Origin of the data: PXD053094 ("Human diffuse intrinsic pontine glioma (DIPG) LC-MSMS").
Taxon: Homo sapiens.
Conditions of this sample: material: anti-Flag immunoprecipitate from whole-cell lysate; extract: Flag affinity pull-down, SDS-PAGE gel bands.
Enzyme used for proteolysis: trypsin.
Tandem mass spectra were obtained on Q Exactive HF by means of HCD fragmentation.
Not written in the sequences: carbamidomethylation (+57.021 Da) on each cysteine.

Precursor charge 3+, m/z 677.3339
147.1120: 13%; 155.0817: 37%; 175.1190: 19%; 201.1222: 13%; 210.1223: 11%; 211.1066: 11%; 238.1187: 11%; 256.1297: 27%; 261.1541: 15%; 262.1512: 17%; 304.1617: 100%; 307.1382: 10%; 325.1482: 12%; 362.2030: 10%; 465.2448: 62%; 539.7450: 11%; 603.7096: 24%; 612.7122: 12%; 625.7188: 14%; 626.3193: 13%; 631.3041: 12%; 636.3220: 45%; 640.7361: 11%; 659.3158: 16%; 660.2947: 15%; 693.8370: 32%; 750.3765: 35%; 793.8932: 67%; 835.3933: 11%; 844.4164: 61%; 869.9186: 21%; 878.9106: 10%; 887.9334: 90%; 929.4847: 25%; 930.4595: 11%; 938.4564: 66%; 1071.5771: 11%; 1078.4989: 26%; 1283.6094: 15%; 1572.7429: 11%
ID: GPTSTSIDNIDGTPVRDER
Confidence in the match: confident, 99%
Mods: none | Calculated mass: 2028.9712 Da | Precursor mass error: +4.3 ppm | Bonds covered: 10 of 18 | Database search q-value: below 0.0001 | Species: Homo sapiens | Measured neutral mass: 2028.980 Da | Order not shown by the fragments: G1-P2, N9-D11, G12-D17
What each peak is: y1 at 175.1190; y2 at 304.1617; y8 at 929.4847; y8^2 at 465.2448; y11^2 at 636.3220; y12^2 at 693.8370; y13^2 at 750.3765; y14^2 at 793.8932; y15^2 at 844.4164; y16^2 at 887.9334; y17^2 at 938.4564; b2 at 155.0817; b3 at 256.1297; b3-18 at 238.1187; b4-18 at 325.1482; b7-18 at 626.3193; internal-SI at 201.1222